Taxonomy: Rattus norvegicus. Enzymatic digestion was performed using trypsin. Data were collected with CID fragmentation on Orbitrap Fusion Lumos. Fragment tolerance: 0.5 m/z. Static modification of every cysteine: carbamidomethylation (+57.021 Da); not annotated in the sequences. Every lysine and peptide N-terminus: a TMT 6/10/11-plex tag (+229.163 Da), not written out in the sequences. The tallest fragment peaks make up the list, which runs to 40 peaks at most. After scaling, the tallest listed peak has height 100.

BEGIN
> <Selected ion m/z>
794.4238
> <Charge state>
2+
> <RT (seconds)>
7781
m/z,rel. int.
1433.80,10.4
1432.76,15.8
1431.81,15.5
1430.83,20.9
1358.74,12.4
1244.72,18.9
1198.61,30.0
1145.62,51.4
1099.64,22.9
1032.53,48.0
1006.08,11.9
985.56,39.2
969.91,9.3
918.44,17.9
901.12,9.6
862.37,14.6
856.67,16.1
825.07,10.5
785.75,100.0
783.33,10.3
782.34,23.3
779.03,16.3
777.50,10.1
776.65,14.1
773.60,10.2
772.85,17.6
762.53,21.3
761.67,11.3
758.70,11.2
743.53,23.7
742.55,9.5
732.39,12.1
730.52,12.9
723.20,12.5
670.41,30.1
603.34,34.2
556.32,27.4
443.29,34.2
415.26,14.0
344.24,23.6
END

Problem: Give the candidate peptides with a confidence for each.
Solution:
* NVINWENVSQR [0.99]

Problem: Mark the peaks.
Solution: b1 344.24, a2 415.26, b2 443.29, b3 556.32, y5 603.34, b4 670.41, y6 732.39, p-H2O 2+ 785.75, y7 918.44, b6 985.56, y8 1032.53, b7 1099.64, y9 1145.62, b8 1198.61, y10 1244.72

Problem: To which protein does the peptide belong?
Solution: Superoxide dismutase [Mn], mitochondrial (Sod2, P07895), residues 206 to 216.

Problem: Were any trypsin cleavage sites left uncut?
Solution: The peptide contains none.

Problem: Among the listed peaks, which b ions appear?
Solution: b1, b2, b3, b4, b6, b7 and b8.

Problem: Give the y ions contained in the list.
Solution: y5, y6, y7, y8, y9 and y10.